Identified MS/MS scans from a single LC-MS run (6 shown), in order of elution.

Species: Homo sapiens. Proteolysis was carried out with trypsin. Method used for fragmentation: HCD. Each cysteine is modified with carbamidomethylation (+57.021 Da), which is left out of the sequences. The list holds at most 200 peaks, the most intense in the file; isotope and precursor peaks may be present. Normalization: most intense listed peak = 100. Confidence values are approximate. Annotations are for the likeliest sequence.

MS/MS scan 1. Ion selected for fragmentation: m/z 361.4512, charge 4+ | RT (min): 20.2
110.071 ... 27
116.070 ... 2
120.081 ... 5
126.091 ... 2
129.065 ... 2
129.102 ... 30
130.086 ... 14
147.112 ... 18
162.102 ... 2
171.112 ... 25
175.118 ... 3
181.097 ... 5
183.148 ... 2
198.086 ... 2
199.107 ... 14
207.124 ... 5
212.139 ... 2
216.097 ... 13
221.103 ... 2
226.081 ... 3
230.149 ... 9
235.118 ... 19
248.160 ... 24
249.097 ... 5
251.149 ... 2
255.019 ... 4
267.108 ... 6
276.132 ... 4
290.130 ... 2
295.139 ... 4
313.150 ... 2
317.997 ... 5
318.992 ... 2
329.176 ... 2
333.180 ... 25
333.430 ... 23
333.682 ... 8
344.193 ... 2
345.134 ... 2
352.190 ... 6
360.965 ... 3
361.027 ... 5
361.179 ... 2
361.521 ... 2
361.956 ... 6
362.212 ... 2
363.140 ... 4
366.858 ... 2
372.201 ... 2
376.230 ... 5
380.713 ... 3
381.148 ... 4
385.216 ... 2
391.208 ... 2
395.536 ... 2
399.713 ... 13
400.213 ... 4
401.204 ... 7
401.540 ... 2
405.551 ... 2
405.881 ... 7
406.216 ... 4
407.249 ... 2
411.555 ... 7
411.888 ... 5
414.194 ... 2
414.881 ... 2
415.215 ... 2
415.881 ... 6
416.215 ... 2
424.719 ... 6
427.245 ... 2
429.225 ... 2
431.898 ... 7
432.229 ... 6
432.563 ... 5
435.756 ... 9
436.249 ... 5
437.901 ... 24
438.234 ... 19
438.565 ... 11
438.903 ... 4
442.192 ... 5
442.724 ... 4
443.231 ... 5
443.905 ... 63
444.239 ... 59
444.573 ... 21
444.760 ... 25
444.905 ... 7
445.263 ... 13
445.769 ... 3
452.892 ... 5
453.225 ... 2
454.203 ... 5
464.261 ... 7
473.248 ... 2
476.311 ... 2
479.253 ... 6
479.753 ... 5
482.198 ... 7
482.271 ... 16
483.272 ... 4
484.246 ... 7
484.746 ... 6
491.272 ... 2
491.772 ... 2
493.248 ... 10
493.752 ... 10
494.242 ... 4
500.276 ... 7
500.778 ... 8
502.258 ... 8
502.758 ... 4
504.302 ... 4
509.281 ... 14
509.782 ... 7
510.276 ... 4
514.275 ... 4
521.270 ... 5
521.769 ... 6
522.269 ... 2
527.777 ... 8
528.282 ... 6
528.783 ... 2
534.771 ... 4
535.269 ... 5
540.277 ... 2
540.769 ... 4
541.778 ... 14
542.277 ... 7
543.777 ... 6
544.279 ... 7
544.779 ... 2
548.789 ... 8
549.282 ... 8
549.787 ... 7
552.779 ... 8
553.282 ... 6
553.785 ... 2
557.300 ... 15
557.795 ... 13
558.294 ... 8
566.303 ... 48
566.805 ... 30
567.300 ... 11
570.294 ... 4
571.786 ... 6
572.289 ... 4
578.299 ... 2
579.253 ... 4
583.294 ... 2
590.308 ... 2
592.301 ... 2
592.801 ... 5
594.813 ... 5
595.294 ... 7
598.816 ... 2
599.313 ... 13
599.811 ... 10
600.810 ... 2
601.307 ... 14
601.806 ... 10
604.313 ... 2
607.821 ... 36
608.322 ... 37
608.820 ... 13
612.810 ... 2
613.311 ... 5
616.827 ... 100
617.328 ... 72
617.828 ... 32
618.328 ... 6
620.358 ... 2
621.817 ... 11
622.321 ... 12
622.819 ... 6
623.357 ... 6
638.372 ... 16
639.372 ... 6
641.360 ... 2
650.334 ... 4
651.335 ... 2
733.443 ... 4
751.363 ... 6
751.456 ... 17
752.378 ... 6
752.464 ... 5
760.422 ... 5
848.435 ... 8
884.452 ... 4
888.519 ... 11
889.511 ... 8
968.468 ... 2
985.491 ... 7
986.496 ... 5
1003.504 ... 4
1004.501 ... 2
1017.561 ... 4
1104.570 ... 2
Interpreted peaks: 110.071 -> immonium H, 116.070 -> y2-NH3^2, 129.102 -> y1-H2O, 130.086 -> y1-NH3, 147.112 -> y1, 171.112 -> internal-PT-CO, 181.097 -> internal-PT-H2O, 183.148 -> a2, 198.086 -> internal-TN-H2O, 199.107 -> internal-PT, 207.124 -> internal-PH-CO, 216.097 -> internal-TN, 230.149 -> y2-H2O, 235.118 -> internal-PH, 248.160 -> y2, 249.097 -> internal-EH-H2O, 251.149 -> internal-HL, 267.108 -> internal-EH, 295.139 -> internal-PTN-H2O, 313.150 -> internal-PTN, 333.180 -> y11^4, 333.430 -> y11^4 13C, 333.682 -> y11^4 13C2, 363.140 -> internal-NEH-H2O, 376.230 -> y6^2, 381.148 -> internal-NEH, 385.216 -> y3, 407.249 -> internal-HLR, 411.555 -> y10^3, 411.888 -> y10^3 13C, 435.756 -> y7-H2O^2, 436.249 -> y7-NH3^2, 442.192 -> internal-PTNE, 443.905 -> y11^3, 444.239 -> y11^3 13C, 444.573 -> y11^3 13C2, 444.760 -> y7^2, 444.905 -> y11^3 13C3, 445.263 -> y7^2 13C, 445.769 -> y7^2 13C2, 464.261 -> y4-H2O, 482.198 -> internal-TNEH, 482.271 -> y4, 483.272 -> y4 13C, 500.276 -> y8-H2O^2, 500.778 -> y8-H2O^2 13C, 504.302 -> internal-HLRP, 509.281 -> y8^2, 509.782 -> y8^2 13C, 557.300 -> y9-H2O^2, 566.303 -> y9^2, 566.805 -> y9^2 13C, 579.253 -> internal-PTNEH, 607.821 -> y10-H2O^2, 608.322 -> y10-H2O^2 13C, 608.820 -> y10-H2O^2 13C2, 616.827 -> y10^2, 617.328 -> y10^2 13C, 617.828 -> y10^2 13C2, 618.328 -> y10^2 13C3, 620.358 -> y5-H2O, 638.372 -> y5, 639.372 -> y5 13C, 733.443 -> y6-H2O, 751.456 -> y6, 752.464 -> y6 13C, 888.519 -> y7, 1017.561 -> y8
Top candidate: IPTNEHLRPHTK
How sure: 99%

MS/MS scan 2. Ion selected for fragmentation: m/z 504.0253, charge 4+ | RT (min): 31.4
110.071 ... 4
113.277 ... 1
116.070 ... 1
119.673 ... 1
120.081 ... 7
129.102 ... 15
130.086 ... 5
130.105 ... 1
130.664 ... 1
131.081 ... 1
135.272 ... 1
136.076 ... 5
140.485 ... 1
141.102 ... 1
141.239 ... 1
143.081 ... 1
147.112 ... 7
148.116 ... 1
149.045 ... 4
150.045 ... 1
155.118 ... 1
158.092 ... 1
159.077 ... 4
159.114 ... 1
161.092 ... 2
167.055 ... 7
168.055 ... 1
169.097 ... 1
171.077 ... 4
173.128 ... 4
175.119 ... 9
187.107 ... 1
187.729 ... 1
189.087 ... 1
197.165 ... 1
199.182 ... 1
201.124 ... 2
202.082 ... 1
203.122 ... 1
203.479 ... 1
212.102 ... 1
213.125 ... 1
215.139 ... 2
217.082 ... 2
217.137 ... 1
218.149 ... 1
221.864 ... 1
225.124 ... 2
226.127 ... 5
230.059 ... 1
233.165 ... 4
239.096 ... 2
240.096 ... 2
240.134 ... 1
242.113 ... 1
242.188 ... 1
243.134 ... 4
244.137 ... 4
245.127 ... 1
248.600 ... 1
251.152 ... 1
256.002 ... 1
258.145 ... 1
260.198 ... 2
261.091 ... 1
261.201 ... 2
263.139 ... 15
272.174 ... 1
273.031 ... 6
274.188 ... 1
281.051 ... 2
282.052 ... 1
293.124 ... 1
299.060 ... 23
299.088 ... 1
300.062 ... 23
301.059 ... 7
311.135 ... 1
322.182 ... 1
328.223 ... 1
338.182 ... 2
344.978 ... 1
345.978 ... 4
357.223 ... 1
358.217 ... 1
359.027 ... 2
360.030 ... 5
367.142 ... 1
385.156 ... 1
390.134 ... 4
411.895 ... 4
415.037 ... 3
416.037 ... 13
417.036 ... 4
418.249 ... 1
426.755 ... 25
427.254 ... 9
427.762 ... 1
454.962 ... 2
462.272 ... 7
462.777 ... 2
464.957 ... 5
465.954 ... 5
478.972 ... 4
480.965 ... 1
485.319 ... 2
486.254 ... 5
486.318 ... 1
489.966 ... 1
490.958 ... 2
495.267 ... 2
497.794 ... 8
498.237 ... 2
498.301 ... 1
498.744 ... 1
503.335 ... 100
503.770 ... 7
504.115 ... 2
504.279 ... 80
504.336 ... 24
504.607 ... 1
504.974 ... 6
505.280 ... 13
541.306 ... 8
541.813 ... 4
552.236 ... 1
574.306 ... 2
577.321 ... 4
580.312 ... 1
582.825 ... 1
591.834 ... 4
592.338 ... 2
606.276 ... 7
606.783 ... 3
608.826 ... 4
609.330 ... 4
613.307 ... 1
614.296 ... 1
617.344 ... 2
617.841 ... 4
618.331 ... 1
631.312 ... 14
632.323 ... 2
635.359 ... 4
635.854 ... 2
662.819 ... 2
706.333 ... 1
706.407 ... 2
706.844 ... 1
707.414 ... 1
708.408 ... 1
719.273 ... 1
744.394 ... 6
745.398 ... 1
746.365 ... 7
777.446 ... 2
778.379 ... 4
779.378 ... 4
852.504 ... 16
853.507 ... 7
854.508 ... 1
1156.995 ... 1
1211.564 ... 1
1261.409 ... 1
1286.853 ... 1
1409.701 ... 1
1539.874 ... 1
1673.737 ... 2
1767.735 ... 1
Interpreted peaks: 129.102 -> y1-H2O, 130.086 -> y1-NH3, 130.105 -> y1-H2O 13C, 147.112 -> y1, 148.116 -> y1 13C, 201.124 -> y2-NH3, 218.149 -> y2, 240.134 -> internal-AAP, 242.188 -> b2, 390.134 -> internal-MEE, 418.249 -> y9-NH3^2, 426.755 -> y9^2, 427.254 -> y9^2 13C, 462.272 -> y10^2, 462.777 -> y10^2 13C, 497.794 -> y11^2, 541.306 -> y12^2, 582.825 -> y13-H2O^2, 591.834 -> y13^2, 592.338 -> y13^2 13C, 613.307 -> b5-H2O, 631.312 -> b5, 744.394 -> b6, 745.398 -> b6 13C, 852.504 -> y9, 853.507 -> y9 13C, 854.508 -> y9 13C2
Top candidate: KLMEEISTSAAPAARPAAAK
How sure: 99%

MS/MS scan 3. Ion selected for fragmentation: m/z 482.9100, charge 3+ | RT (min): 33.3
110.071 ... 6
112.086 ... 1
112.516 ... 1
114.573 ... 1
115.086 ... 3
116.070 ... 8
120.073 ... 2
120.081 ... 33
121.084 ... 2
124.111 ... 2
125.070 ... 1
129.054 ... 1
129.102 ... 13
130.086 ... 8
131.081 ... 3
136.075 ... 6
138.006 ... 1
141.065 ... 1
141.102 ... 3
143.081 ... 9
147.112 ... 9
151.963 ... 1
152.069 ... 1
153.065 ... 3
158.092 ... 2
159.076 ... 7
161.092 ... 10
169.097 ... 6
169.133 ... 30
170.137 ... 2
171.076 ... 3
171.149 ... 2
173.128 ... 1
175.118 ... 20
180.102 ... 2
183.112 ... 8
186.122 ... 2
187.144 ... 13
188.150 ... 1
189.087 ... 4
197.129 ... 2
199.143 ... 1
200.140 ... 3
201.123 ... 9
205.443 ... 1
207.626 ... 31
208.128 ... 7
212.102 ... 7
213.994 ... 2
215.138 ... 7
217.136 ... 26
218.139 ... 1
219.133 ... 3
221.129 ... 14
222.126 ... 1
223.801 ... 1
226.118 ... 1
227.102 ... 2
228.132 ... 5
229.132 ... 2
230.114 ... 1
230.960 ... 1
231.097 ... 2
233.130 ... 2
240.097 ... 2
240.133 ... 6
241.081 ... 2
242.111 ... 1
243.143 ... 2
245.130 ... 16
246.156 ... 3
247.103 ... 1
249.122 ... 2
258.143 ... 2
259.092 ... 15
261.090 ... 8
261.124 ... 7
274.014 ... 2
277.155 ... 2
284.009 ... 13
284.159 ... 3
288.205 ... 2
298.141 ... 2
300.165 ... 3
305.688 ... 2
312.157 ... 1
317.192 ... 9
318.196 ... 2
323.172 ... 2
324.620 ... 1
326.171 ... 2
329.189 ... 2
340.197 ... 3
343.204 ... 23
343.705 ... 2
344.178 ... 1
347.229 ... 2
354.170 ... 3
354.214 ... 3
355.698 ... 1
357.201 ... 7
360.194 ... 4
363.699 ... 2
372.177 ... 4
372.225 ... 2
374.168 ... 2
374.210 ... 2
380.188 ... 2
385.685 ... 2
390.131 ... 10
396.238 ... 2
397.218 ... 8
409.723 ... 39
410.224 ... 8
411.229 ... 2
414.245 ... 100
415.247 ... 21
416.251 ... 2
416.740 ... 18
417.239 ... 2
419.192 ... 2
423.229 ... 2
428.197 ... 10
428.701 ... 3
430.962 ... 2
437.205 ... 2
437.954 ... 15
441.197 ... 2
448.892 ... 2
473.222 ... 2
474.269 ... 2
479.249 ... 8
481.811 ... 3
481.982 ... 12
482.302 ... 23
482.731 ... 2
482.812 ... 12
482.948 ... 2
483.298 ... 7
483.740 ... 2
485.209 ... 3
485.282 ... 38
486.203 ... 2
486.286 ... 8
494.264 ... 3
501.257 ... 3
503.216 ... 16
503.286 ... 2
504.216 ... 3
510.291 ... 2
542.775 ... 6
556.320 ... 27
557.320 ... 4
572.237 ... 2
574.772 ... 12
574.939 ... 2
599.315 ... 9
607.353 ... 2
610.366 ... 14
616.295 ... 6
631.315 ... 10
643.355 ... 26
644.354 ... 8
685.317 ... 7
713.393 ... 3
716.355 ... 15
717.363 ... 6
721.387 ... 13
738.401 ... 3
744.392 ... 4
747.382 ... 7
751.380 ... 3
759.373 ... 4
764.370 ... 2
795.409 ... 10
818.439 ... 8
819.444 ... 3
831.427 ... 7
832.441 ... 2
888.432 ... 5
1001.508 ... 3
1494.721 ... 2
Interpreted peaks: 112.086 -> immonium R-NH3, 158.092 -> y1-NH3, 175.118 -> y1, 207.626 -> y4^2, 208.128 -> y4^2 13C, 212.102 -> internal-SAA-H2O, 217.136 -> a2, 218.139 -> a2 13C, 229.132 -> y2-NH3, 230.114 -> internal-SAA, 240.133 -> internal-AAP, 243.143 -> y5^2, 245.130 -> b2, 246.156 -> y2, 300.165 -> y3-NH3, 317.192 -> y3, 318.196 -> y3 13C, 363.699 -> y8-H2O^2, 372.177 -> internal-EEI, 374.168 -> b3, 390.131 -> internal-MEE, 397.218 -> y4-NH3, 414.245 -> y4, 415.247 -> y4 13C, 416.251 -> y4 13C2, 485.209 -> b4-H2O, 485.282 -> y5, 486.286 -> y5 13C, 503.216 -> b4, 504.216 -> b4 13C, 556.320 -> y6, 557.320 -> y6 13C, 616.295 -> b5, 643.355 -> y7, 644.354 -> y7 13C, 685.317 -> b6-H2O, 744.392 -> y8, 831.427 -> y9
Top candidate: LMEEISTSAAPAAR
How sure: 90%

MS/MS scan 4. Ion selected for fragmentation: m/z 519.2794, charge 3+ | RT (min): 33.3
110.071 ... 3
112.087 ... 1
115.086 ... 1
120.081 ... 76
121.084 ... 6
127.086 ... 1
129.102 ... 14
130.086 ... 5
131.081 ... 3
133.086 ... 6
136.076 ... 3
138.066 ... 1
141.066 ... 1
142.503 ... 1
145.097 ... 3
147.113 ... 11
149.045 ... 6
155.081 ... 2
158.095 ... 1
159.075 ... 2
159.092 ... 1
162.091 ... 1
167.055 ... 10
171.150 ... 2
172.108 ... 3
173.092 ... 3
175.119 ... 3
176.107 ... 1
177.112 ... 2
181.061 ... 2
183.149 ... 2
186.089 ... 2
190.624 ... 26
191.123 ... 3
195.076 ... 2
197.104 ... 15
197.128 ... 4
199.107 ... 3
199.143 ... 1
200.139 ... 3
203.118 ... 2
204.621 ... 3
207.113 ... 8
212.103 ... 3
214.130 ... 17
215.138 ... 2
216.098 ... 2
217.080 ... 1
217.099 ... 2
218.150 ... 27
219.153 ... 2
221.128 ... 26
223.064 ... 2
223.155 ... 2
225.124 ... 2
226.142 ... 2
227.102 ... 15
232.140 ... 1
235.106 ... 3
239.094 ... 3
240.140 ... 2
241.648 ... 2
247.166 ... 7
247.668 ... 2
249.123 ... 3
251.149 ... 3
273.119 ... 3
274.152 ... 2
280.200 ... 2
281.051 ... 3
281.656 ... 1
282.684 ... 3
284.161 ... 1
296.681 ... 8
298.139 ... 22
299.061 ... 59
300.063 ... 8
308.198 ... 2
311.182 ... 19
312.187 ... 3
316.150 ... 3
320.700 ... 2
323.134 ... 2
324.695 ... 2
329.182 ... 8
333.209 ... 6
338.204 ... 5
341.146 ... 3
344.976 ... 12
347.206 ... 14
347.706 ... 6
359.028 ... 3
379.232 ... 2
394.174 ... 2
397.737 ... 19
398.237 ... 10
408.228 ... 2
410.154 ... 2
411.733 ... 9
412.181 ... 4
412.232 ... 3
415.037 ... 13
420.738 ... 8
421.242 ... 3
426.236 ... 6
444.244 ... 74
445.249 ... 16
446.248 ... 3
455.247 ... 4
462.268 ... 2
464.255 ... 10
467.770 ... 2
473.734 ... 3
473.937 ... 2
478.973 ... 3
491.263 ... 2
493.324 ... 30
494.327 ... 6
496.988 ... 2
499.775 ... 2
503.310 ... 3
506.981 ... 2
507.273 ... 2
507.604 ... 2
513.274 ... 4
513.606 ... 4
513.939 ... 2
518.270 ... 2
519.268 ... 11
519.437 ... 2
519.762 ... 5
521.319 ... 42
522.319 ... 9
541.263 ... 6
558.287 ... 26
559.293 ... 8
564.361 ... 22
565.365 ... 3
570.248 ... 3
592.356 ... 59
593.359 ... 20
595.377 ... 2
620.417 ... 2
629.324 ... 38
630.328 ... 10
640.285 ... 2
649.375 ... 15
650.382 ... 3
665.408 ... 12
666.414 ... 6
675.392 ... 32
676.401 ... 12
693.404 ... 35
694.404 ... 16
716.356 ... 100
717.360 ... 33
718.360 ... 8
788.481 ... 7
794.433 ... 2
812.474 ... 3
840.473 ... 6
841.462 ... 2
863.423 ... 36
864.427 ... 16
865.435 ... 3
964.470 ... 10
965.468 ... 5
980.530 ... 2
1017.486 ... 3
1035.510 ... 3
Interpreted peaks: 112.087 -> immonium R-NH3, 120.081 -> immonium F, 121.084 -> immonium F 13C, 129.102 -> y1-H2O, 130.086 -> y1-NH3, 131.081 -> internal-SA-CO, 141.066 -> internal-SA-H2O, 145.097 -> internal-AT-CO, 147.113 -> y1, 155.081 -> internal-AT-H2O, 159.075 -> internal-SA, 173.092 -> internal-AT, 186.089 -> internal-AN, 197.104 -> b2-NH3, 199.107 -> internal-PE-CO, 200.139 -> y2-H2O, 204.621 -> b4^2, 207.113 -> internal-FS-CO, 212.103 -> internal-NP, 214.130 -> b2, 217.099 -> internal-FS-H2O, 218.150 -> y2, 219.153 -> y2 13C, 221.128 -> internal-TF-CO, 227.102 -> internal-PE, 235.106 -> internal-FS, 249.123 -> internal-TF, 273.119 -> internal-SAN, 296.681 -> b6^2, 298.139 -> internal-PEA, 308.198 -> internal-PPI, 311.182 -> b3, 312.187 -> b3 13C, 323.134 -> internal-NPE-H2O, 329.182 -> y3-H2O, 338.204 -> b7-H2O^2, 341.146 -> internal-NPE, 347.206 -> b7^2, 347.706 -> b7^2 13C, 379.232 -> internal-PPIA, 411.733 -> b8-H2O^2, 412.181 -> internal-ANPE, 412.232 -> b8-H2O^2 13C, 420.738 -> b8^2, 421.242 -> b8^2 13C, 426.236 -> y4-H2O, 444.244 -> y4, 445.249 -> y4 13C, 446.248 -> y4 13C2, 455.247 -> b9-H2O^2, 464.255 -> b9^2, 473.734 -> y9-H2O^2, 491.263 -> b10-NH3^2, 493.324 -> a5, 494.327 -> a5 13C, 499.775 -> b10^2, 503.310 -> b5-H2O, 513.274 -> precursor-H2O^3, 513.606 -> precursor-H2O^3 13C, 513.939 -> precursor-H2O^3 13C2, 521.319 -> b5, 522.319 -> b5 13C, 541.263 -> y5-NH3, 558.287 -> y5, 559.293 -> y5 13C, 564.361 -> a6, 565.365 -> a6 13C, 592.356 -> b6, 593.359 -> b6 13C, 629.324 -> y6, 630.328 -> y6 13C, 665.408 -> a7, 666.414 -> a7 13C, 675.392 -> b7-H2O, 676.401 -> b7-H2O 13C, 693.404 -> b7, 694.404 -> b7 13C, 716.356 -> y7, 717.360 -> y7 13C, 718.360 -> y7 13C2, 812.474 -> a8, 840.473 -> b8, 863.423 -> y8, 864.427 -> y8 13C, 865.435 -> y8 13C2, 964.470 -> y9, 965.468 -> y9 13C, 980.530 -> b10-H2O, 1035.510 -> y10
Top candidate: GRPPIATFSANPEAK
How sure: 99%

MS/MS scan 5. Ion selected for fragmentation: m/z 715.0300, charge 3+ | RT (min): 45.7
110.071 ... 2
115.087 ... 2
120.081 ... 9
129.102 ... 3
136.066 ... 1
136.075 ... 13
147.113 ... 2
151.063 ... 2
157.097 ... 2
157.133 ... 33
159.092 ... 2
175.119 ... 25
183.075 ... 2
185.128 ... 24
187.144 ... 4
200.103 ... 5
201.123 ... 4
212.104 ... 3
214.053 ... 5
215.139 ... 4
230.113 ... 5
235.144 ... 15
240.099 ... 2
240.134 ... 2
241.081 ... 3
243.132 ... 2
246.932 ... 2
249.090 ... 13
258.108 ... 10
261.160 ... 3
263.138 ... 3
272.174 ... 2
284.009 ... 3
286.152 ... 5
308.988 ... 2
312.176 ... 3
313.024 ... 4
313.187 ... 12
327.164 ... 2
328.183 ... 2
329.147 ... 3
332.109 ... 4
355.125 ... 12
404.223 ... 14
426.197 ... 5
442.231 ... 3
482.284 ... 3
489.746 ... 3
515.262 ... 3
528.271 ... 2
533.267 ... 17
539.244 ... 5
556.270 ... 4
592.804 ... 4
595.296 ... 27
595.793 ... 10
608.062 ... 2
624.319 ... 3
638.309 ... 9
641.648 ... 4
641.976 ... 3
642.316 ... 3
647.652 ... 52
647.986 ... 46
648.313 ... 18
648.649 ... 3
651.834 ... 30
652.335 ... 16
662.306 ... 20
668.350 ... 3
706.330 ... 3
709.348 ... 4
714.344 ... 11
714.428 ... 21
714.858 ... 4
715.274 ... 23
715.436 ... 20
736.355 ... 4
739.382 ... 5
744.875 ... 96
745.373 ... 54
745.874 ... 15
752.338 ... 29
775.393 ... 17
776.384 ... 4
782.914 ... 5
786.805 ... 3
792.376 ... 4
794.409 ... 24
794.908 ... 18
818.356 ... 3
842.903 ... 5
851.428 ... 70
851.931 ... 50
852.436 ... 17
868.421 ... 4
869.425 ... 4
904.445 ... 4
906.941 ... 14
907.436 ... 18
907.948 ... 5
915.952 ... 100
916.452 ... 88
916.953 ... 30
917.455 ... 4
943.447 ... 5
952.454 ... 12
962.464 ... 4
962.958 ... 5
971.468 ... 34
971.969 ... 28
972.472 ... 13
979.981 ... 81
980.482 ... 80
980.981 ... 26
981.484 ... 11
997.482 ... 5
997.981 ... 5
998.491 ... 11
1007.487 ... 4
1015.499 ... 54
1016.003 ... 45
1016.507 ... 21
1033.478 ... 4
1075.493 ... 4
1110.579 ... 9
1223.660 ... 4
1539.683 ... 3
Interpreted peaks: 157.133 -> a2, 159.092 -> immonium W, 175.119 -> y1, 185.128 -> b2, 200.103 -> internal-AQ, 212.104 -> internal-TQ-H2O, 215.139 -> internal-EL-CO, 230.113 -> internal-TQ, 240.099 -> internal-QE-H2O, 243.132 -> internal-EL, 258.108 -> internal-QE, 286.152 -> y2-NH3, 313.187 -> b3, 329.147 -> internal-AQE, 404.223 -> y3, 442.231 -> b4, 515.262 -> y4-H2O, 533.267 -> y4, 539.244 -> b5-NH3, 556.270 -> b5, 595.296 -> y9^2, 595.793 -> y9^2 13C, 638.309 -> b6-NH3, 651.834 -> y10^2, 652.335 -> y10^2 13C, 662.306 -> y5, 709.348 -> precursor-NH3^3, 736.355 -> y11-NH3^2, 744.875 -> y11^2, 745.373 -> y11^2 13C, 745.874 -> y11^2 13C2, 775.393 -> y6, 794.409 -> y12^2, 794.908 -> y12^2 13C, 851.428 -> y13^2, 851.931 -> y13^2 13C, 852.436 -> y13^2 13C2, 904.445 -> y7, 906.941 -> y14-H2O^2, 907.436 -> y14-NH3^2, 915.952 -> y14^2, 916.452 -> y14^2 13C, 916.953 -> y14^2 13C2, 917.455 -> y14^2 13C3, 971.468 -> y15-NH3^2, 971.969 -> y15-NH3^2 13C, 972.472 -> y15-NH3^2 13C2, 979.981 -> y15^2, 980.482 -> y15^2 13C, 980.981 -> y15^2 13C2, 981.484 -> y15^2 13C3, 1015.499 -> y16^2, 1016.003 -> y16^2 13C, 1016.507 -> y16^2 13C2, 1033.478 -> y8
Top candidate: LAQENVWLREELEETQR
How sure: 99%

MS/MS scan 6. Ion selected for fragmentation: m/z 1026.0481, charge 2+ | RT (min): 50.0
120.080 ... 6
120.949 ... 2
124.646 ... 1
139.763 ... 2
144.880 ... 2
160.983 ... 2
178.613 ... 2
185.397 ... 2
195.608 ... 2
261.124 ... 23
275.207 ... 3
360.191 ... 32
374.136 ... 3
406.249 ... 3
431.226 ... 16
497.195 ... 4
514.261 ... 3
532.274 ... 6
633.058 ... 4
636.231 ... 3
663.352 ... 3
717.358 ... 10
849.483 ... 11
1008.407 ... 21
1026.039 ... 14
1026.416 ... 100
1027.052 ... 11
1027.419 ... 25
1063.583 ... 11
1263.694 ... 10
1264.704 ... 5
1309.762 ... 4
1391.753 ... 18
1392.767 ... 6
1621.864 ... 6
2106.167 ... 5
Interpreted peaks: 120.080 -> immonium F, 261.124 -> b2, 275.207 -> y2, 360.191 -> b3, 406.249 -> y3, 431.226 -> b4, 514.261 -> b5-H2O, 532.274 -> b5, 717.358 -> b7, 849.483 -> y7, 1026.039 -> precursor^2, 1063.583 -> y9, 1263.694 -> y11, 1264.704 -> y11 13C, 1391.753 -> y13, 1392.767 -> y13 13C
Top candidate: [Acetyl]-AFVATQGATVVDQTTLMKK
How sure: 99%